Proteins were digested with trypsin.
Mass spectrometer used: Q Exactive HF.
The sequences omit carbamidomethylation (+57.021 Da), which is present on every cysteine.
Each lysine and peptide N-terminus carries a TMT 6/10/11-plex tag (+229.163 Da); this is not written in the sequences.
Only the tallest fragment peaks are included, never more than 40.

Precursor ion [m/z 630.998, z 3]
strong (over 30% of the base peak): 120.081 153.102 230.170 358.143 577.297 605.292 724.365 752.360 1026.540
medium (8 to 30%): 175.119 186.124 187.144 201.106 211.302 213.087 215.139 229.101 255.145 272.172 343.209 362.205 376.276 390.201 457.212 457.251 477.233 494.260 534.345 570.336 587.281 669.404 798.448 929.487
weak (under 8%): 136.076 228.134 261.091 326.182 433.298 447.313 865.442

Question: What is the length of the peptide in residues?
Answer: Residues: 14.

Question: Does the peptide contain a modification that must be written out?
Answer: Negative.

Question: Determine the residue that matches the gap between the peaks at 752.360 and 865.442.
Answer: Difference 113.082, in line with leucine or isoleucine (L/I) (residue mass 113.084).

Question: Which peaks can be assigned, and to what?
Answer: y1+ +R = 175.119, y2+ +P = 272.172, y3+ +A = 343.209, y4+ +N = 457.251, y5+ +I = 570.336, y6+ +V = 669.404, y7+ +E = 798.448, y8+ +M = 929.487, y9+ +P = 1026.540, b1+ +C = 390.201, b2+ +S = 477.233, b3+ +Q = 605.292, b4+ +F = 752.360, b5+ +I = 865.442, y2-NH3+ = 255.145, y3-NH3+ = 326.182, b3-H2O+ = 587.281, a1+ = 362.205, a3+ = 577.297, a4+ = 724.365, int. PM-CO = 201.106, int. IN = 228.134, int. PM = 229.101, int. ME = 261.091, int. PME = 358.143, int. PMEV = 457.212, imm F = 120.081, intact tag = 230.170

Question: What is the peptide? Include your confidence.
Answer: CSQFIPMEVINAPR, probability 99%

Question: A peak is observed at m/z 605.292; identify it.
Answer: What appears at m/z 605.292 is b3+, namely the first 3 residues (CSQ), charge 1+.

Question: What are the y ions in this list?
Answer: y1, y2, y3, y4, y5, y6, y7, y8 and y9.